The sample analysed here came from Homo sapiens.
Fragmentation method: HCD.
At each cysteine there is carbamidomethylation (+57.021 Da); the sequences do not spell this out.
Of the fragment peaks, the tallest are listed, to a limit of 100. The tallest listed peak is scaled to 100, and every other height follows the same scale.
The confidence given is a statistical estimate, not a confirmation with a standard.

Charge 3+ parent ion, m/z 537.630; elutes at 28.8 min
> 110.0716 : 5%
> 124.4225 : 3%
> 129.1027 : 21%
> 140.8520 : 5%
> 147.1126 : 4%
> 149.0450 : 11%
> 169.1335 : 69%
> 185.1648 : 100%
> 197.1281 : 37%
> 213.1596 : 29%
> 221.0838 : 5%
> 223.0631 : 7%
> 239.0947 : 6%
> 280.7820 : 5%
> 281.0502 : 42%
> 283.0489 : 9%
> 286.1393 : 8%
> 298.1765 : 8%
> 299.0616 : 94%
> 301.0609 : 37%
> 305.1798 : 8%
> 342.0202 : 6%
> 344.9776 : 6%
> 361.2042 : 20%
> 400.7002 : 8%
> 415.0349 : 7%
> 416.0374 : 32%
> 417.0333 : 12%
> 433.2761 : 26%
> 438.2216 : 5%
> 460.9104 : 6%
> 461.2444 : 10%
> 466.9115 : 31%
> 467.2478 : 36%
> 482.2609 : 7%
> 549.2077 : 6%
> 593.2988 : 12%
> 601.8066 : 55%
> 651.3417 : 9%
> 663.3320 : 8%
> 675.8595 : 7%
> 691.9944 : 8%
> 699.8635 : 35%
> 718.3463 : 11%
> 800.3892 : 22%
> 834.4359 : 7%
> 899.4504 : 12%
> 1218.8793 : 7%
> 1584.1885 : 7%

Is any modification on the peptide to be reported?
No, nothing to report.

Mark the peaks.
110.07: H immonium | 129.10: y1-H2O | 147.11: y1 | 185.16: a2 | 213.16: b2 | 298.18: int. PVT | 305.18: y3 | 400.70: y7++ | 433.28: y4 | 466.91: y13+++ | 467.25: y13+++ M+1 | 593.30: y11-NH3++ | 601.81: y11++ | 651.34: y12++ | 663.33: y6 | 699.86: y13++ | 800.39: y7 | 899.45: y8

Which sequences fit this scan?
IVPVTTTVHDDKGTK
Assignment confidence: 0.99